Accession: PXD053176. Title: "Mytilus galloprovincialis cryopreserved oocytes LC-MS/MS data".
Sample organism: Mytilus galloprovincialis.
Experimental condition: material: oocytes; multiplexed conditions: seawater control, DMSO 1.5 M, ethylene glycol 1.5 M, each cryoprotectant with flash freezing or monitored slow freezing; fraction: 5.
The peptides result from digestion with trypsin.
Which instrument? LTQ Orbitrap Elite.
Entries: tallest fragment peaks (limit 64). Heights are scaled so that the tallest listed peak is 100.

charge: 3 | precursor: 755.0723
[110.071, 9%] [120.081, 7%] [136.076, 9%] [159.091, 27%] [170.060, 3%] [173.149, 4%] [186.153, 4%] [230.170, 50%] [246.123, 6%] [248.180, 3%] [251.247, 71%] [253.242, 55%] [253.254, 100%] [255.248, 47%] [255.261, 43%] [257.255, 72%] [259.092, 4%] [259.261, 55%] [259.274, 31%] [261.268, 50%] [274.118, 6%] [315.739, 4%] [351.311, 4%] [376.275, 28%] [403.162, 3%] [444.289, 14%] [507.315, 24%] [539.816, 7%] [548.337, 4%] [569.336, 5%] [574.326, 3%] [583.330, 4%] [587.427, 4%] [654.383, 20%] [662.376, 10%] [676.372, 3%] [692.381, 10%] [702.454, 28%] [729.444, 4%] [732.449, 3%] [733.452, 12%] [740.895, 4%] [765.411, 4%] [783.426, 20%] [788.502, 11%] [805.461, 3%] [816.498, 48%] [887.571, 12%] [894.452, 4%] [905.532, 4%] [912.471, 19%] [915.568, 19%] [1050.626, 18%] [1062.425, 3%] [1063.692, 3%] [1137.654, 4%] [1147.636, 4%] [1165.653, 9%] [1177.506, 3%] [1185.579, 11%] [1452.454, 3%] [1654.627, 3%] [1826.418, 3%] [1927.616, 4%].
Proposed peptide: (tmt)-K(tmt)DNVYSWEEFMK(tmt)
Estimated probability: 99%
Mass error: -0.6 ppm | Bonds covered: 11 of 11
Matched peaks: 376.275 [y1 +K(tmt)], 507.315 [y2 +M], 654.383 [y3 +F], 783.426 [y4 +E], 912.471 [y5 +E], 1185.579 [y7 +SW], 587.427 [b1 +(tmt)-K(tmt)], 702.454 [b2 +D], 816.498 [b3 +N], 915.568 [b4 +V], 539.816 [b5(2+) +Y], 1165.653 [b6 +S], 583.330 [b6(2+)], 676.372 [b7(2+) +W], 740.895 [b8(2+) +E], 765.411 [y4-H2O], 894.452 [y5-H2O], 574.326 [b6-H2O(2+)], 788.502 [a3], 887.571 [a4], 403.162 [internal SWE], 120.081 [F immonium], 136.076 [Y immonium], 159.091 [W immonium], 230.170 [cleaved tag]